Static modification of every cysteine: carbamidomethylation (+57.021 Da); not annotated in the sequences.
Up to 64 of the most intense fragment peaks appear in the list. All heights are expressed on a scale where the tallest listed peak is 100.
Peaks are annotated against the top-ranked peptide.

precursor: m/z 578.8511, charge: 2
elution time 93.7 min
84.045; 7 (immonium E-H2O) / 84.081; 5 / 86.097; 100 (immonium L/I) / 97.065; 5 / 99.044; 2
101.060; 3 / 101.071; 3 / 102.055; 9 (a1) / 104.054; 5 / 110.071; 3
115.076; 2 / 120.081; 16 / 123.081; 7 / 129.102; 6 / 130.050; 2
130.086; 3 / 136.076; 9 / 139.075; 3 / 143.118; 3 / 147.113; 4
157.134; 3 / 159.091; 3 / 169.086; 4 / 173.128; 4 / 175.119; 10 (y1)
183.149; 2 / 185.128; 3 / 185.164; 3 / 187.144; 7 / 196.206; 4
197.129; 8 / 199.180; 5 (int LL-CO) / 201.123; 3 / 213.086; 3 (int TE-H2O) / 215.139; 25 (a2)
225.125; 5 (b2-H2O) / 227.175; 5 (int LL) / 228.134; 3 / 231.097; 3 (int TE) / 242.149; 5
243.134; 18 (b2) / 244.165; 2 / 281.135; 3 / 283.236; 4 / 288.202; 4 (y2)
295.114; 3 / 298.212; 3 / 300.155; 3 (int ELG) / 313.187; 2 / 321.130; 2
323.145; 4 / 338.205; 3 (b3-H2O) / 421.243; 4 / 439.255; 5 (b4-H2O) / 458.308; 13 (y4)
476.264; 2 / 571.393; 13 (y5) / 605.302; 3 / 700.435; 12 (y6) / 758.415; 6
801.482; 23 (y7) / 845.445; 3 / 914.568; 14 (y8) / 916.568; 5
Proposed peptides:
#1 ELLTELGLLR, probability 99%
Modifications: none; Cleavages seen: 7 of 9; Protein match: Uncharacterized protein (GL50803_0016350, E2RU23); Position in protein: 87-96; Order taken from the database: E1-L2, G7-L8

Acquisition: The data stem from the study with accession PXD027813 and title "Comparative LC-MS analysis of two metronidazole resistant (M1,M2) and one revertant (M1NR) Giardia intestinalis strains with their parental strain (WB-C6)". The material is from Giardia lamblia ATCC 50803. Sample details: material: trophozoite cells; medium: TYI-S-33; strain: WB-C6; genotype: parental, metronidazole sensitive. The proteins were cleaved with trypsin. Mass spectrometer: Q Exactive Plus. Fragmentation method: HCD.